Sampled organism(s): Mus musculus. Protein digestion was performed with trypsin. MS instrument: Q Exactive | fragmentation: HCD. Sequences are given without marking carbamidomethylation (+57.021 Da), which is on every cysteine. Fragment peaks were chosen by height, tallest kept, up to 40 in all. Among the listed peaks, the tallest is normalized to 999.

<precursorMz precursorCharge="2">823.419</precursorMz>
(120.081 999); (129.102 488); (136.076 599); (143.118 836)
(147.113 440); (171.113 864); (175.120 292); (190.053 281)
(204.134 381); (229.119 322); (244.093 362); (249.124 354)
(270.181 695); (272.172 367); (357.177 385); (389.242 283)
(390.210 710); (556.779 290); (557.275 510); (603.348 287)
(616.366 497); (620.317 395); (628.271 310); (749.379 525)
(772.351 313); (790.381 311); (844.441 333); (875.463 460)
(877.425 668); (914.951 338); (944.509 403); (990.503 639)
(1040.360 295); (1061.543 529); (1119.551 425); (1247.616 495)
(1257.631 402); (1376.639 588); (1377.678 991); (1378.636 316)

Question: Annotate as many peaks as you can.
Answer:
  175.120 y1
  390.210 y3
  620.317 y5
  877.425 y7
  990.503 y8
  1119.551 y9
  1247.616 y10
  1376.639 y11
  171.113 b2
  270.181 b3
  143.118 a2
  357.177 int(VEQ)

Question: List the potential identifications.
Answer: GIVEQEIQEMVSQR [near certain, 99%]